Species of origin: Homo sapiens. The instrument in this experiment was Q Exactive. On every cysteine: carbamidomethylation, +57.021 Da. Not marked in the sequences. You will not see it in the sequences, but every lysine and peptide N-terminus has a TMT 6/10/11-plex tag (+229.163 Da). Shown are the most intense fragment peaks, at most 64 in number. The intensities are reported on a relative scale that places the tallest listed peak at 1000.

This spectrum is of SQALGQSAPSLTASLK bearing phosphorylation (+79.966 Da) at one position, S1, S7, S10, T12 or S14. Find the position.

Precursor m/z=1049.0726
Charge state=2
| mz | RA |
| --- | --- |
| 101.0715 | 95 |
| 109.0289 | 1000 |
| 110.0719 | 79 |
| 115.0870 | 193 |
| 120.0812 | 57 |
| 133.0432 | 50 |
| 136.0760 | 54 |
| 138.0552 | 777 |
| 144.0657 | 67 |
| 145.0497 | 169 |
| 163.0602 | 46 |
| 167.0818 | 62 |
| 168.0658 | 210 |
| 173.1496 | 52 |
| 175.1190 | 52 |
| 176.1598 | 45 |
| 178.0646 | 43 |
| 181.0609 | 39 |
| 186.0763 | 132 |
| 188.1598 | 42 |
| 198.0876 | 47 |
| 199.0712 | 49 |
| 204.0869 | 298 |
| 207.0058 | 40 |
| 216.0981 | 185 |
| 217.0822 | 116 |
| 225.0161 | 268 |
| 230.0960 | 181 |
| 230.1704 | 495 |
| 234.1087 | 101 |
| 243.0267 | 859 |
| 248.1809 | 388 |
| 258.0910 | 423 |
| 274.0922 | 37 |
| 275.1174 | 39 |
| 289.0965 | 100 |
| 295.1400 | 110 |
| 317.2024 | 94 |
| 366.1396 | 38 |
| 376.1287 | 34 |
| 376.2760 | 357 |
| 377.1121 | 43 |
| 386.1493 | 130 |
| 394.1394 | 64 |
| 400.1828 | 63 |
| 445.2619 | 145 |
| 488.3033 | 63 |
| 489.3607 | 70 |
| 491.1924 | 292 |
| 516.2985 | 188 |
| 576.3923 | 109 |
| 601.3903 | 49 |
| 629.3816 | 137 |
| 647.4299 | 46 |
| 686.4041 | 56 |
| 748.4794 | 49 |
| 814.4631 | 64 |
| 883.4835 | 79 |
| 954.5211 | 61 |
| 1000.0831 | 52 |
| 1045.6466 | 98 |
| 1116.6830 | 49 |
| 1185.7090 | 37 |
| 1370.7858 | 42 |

y8 at 1045.6466 and y9 at 1116.6830 will fit S7 but will not fit S10. The site that agrees with y5 at 748.4794, y8 at 1045.6466 and y9 at 1116.6830 is S7 and not T12. There is a fit between b2 at 445.2619, b3 at 516.2985 and b4 at 629.3816 and S7, and none between b2 at 445.2619, b3 at 516.2985 and b4 at 629.3816 and S1. SQALGQS[Phospho]APSLTASLK, with S7 as the site.

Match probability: 99%
Ions assigned:
230.1704: tag ion
376.2760: y1
516.2985: b3
445.2619: b2
629.3816: b4
576.3923: y3
1045.6466: y8
101.0715: immonium Q
317.2024: b1
883.4835: b7-H3PO4
489.3607: y2
814.4631: b6
488.3033: a3
954.5211: b8-H3PO4
686.4041: b5
1000.0831: prec-H3PO4 2+
748.4794: y5
601.3903: a4
1116.6830: y9
647.4299: y4
1370.7858: y12-H3PO4
1185.7090: y10-H3PO4